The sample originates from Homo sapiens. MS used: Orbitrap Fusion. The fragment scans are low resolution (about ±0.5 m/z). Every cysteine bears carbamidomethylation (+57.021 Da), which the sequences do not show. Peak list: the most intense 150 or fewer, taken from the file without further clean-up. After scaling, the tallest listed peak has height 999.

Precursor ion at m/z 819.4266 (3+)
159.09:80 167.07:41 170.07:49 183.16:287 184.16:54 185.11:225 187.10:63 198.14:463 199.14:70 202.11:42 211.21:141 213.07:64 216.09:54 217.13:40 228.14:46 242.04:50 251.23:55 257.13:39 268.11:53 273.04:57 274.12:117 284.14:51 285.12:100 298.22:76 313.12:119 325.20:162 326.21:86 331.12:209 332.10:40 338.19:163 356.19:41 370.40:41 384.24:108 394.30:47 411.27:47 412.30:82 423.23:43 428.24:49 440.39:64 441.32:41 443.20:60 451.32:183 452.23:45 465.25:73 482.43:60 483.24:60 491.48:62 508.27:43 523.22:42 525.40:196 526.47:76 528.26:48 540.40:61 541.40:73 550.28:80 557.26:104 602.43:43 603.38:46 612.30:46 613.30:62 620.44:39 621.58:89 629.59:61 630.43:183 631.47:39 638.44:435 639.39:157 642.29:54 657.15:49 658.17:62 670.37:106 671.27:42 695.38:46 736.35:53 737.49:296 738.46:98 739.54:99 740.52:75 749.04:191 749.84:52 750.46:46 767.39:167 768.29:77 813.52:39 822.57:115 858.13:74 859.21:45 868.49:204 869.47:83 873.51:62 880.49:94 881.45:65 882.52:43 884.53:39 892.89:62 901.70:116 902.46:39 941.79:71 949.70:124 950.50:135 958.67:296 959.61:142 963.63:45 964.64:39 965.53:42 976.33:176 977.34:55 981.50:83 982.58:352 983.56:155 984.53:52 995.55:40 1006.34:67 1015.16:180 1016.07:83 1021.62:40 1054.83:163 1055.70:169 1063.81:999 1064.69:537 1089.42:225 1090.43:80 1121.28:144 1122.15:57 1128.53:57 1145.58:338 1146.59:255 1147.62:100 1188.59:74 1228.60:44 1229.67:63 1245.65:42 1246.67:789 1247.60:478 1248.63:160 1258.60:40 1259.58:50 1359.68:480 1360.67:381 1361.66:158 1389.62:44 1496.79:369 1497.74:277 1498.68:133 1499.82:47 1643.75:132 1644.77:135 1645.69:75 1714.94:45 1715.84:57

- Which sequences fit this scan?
  GSADPLNSAFHLTYNMVLNLLR[+10.0083] [secure]

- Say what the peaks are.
  1063.81 y18++, 1246.67 y10, 1359.68 y11, 1247.60 y10 13C, 198.14 b3-H2O, 638.44 y5, 1360.67 y11 13C, 1496.79 y12, 982.58 y8, 1145.58 y9, 737.49 y6, 958.67 y16++, 1497.74 y12 13C, 1146.59 y9 13C, 185.11 y1, 331.12 b4, 868.49 y7, 525.40 y4, 749.04 y12++, 1015.16 y17++, 639.39 y5 13C, 983.56 y8 13C, 1121.28 y19++, 1644.77 y13 13C, 1643.75 y13, 949.70 y16-H2O++, 313.12 b4-H2O, 901.70 y15++, 822.57 y13++, 738.46 y6 13C, 869.47 y7 13C, 298.22 y2, 526.47 y4 13C, 858.13 y14++, 541.40 b6, 1229.67 y10-NH3, 1715.84 y14 13C, 216.09 b3, 428.24 b5, 411.27 y3, 394.30 y3-NH3, 1714.94 y14, 508.27 y4-NH3, 965.53 y8-NH3, 523.22 b6-H2O, 167.07 y1-H2O, 620.44 y5-H2O

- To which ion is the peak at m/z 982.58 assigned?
  mz=982.58; ion=y8; description=the last 8 residues (NMVLNLLR), charge 1+